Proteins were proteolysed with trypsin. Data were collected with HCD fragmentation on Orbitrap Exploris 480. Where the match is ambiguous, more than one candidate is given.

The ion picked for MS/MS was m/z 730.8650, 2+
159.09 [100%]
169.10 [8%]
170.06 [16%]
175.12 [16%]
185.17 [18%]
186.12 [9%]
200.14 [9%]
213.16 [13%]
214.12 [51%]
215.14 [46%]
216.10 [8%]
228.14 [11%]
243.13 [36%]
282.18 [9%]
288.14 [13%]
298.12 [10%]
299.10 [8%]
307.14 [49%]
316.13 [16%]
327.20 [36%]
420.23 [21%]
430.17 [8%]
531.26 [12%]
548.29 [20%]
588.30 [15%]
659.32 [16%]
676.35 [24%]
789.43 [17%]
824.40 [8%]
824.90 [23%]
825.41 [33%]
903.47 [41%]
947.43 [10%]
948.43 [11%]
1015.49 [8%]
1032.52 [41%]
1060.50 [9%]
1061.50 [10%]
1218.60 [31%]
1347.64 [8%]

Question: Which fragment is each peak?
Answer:
y2 +C[Carbamidomethyl]K 307.14
y3 +I 420.23
y4 +Q 548.29
y5 +Q 676.35
y6 +L 789.43
y7 +N 903.47
y8 +E 1032.52
y9 +W 1218.60
y10 +E 1347.64
b2 +IE 243.13
y4-NH3 531.26
y5-NH3 659.32
y8-NH3 1015.49
a2 215.14
NL-CO internal 200.14
NL internal 228.14
EW-CO internal 288.14
EW-H2O internal 298.12
EW internal 316.13
imm. W 159.09

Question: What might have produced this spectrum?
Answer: IEWENLQQIC[Carbamidomethyl]K (confident)

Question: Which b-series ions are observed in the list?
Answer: b2.

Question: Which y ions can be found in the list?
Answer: y2, y3, y4, y5, y6, y7, y8, y9 and y10.